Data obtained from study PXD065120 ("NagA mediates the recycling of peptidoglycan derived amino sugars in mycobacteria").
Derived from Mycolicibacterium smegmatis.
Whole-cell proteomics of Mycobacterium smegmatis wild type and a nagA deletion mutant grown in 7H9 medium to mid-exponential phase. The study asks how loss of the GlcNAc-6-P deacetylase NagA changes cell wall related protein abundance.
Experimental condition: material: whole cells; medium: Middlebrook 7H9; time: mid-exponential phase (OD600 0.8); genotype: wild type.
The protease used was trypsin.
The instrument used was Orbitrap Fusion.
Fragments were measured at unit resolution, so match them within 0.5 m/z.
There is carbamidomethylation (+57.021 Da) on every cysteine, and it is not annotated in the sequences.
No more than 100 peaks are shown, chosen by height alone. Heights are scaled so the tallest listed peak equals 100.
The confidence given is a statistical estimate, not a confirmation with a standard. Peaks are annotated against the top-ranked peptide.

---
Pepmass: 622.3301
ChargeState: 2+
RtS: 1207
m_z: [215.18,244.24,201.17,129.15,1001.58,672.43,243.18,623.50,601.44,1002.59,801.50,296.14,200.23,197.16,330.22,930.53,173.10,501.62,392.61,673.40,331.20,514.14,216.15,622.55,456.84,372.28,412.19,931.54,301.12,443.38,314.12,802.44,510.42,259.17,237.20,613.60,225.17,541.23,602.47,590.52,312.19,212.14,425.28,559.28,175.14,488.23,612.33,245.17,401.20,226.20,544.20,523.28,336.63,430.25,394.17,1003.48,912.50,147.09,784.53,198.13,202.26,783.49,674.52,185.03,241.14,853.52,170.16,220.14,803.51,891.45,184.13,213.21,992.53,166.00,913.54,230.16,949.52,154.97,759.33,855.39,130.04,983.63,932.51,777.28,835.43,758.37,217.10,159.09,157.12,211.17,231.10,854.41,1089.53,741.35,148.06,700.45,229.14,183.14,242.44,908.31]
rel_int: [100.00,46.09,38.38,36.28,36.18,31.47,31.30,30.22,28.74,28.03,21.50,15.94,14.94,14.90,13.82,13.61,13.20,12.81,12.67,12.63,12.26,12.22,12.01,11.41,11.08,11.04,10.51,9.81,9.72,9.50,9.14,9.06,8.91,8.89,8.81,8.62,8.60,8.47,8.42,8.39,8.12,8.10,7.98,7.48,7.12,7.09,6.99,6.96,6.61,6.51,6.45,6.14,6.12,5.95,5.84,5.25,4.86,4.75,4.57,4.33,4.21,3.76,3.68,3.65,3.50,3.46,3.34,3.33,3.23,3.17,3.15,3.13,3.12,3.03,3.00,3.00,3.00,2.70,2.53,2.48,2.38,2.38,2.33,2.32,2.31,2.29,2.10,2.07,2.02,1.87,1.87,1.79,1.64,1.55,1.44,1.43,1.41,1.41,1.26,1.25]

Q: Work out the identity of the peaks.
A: y1-H2O 129.15; y1 147.09; a2 215.18; b2-H2O 225.17; b2 243.18; y2 244.24; b3-H2O 296.14; b3 314.12; y3 372.28; b4-H2O 425.28; y4 443.38; y6 601.44; y6 M+1 602.47; precursor-H2O^2 613.60; y7 672.43; y7 M+1 673.40; b7 700.45; y8 801.50; y8 M+1 802.44; y9-H2O 912.50; y9 930.53; y9 M+1 931.54; y10 1001.58; y10 M+1 1002.59

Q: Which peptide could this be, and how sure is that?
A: EIAEEAGTAKPK
Confidence: near certain